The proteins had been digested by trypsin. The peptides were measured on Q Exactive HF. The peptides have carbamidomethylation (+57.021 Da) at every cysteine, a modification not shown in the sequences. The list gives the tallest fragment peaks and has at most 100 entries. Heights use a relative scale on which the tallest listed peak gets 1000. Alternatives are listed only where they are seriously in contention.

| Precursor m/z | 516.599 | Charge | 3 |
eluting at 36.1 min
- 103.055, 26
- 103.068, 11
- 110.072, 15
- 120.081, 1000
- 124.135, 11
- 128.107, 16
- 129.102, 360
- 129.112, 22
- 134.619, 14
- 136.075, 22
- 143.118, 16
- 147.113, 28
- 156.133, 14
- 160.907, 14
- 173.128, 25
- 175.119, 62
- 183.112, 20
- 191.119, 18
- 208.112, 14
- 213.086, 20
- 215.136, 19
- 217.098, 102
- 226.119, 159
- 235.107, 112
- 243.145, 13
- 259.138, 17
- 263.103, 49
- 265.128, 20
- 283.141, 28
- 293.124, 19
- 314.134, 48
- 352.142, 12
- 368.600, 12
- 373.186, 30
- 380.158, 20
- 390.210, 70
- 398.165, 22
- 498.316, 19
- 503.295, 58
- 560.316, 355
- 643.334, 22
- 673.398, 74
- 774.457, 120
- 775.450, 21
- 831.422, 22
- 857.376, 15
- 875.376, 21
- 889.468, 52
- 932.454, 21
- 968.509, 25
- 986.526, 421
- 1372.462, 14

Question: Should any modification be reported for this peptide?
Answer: No modifications to list.

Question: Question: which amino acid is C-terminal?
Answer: R, that is, arginine.

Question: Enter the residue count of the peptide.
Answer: Length: 14 residues.

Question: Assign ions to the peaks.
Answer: y1+ +R at 175.12 | y3+ +NT at 390.21 | y4+ +L at 503.30 | y5+ +G at 560.32 | y6+ +L at 673.40 | y8+ +DT at 889.47 | y9+ +P at 986.53 | b2+ +FD at 263.10 | y2-NH3+ at 259.14 | y3-NH3+ at 373.19 | y4-H2O++ at 243.15 | y9-H2O+ at 968.51 | b8-H2O+ at 857.38 | a2+ at 235.11 | internal PD at 213.09 | internal PDT at 314.13 | imm(F) at 120.08 | imm(R) at 129.11

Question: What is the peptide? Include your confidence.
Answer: FDGNKPDTLGLNTR - 99%